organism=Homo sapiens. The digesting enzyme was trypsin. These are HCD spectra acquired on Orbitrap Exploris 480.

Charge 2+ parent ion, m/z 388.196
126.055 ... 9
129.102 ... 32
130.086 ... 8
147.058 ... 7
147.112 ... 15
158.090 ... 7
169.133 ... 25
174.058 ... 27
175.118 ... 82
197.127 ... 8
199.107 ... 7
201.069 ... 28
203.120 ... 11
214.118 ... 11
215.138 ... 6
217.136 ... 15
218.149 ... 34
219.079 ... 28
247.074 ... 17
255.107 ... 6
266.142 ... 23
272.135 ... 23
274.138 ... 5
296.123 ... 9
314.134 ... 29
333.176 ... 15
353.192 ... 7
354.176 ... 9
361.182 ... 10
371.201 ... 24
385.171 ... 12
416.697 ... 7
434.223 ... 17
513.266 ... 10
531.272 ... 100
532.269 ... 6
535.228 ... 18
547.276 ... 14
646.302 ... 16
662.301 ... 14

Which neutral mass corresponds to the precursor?
774.377 Da, i.e. (m/z − 1.00728) × 2.

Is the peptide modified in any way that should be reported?
None.

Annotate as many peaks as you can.
y1-NH3	158.090
y1	175.118
a2	217.136
y5	531.272
y6	662.301

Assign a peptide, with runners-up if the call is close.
{"LMNANGR": "85%"}

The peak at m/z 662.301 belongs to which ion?
The peak at m/z 662.301 is the ion y6, which here means the last 6 residues (MNANGR), charge 1+.

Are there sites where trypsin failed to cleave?
The peptide contains none.

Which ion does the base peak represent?
The peak at m/z 531.272 comes from y5, that is, the last 5 residues (NANGR), charge 1+.

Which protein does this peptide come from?
Peptidyl-tRNA hydrolase (PTRH1, Q86Y79), residues 94 to 100.